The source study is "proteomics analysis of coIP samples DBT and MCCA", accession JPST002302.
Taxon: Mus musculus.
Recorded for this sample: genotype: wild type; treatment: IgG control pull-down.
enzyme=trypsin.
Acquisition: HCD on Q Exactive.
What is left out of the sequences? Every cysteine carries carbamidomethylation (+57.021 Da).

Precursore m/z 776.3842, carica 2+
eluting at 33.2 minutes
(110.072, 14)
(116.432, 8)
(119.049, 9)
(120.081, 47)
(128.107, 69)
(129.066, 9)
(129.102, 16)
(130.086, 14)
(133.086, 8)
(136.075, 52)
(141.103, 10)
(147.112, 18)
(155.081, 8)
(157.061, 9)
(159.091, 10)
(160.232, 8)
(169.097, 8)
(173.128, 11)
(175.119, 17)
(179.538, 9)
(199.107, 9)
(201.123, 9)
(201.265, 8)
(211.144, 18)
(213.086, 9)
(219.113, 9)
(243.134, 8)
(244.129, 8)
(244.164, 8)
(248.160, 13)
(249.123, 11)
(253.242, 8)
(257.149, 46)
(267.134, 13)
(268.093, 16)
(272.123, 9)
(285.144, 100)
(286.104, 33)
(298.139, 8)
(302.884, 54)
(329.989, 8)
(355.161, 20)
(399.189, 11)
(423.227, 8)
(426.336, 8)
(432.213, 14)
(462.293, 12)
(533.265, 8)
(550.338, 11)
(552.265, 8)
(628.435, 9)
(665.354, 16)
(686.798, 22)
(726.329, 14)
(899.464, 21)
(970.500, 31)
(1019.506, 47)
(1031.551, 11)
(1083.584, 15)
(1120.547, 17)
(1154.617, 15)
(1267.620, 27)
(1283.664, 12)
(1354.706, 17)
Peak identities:
y(1) +K 147.112
y(3) +EF 423.227
y(4) +E 552.265
y(5) +I 665.354
y(8) +PEQ 1019.506
y(9) +T 1120.547
y(10) +F 1267.620
b(2) +(ac)-IE 285.144
b(3) +F 432.213
b(4) +T 533.265
y(1)-18 129.102
y(1)-17 130.086
b(2)-18 267.134
a(1) 128.107
a(2) 257.149
int TP 199.107
int IE 243.134
int FT 249.123
int PEQ 355.161
int PEQIEE 726.329
immonium F 120.081
Likeliest peptide: (ac)-IEFTPEQIEEFK
Confidence: fair
Alternative assignments: none